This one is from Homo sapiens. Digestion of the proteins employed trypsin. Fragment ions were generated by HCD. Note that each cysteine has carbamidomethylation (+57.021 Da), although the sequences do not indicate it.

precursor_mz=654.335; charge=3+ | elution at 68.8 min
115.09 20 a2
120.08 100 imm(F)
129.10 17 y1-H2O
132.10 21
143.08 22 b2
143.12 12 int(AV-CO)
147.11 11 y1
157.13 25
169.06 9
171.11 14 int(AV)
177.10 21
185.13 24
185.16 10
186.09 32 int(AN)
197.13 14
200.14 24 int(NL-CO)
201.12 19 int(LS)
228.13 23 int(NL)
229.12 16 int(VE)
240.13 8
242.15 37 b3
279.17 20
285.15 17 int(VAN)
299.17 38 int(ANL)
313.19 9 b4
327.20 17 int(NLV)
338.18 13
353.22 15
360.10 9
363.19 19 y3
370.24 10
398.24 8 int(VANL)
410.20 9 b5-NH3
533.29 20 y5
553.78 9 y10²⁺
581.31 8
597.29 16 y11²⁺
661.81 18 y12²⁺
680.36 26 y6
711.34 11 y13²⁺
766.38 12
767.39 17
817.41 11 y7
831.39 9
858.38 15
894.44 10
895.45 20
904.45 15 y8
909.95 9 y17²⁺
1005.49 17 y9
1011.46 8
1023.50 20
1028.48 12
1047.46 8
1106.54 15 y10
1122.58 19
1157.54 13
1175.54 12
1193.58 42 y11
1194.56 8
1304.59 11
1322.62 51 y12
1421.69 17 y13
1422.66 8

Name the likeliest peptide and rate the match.
AAVANLVESTTSHFGLSEK
Confidence in the match: 99%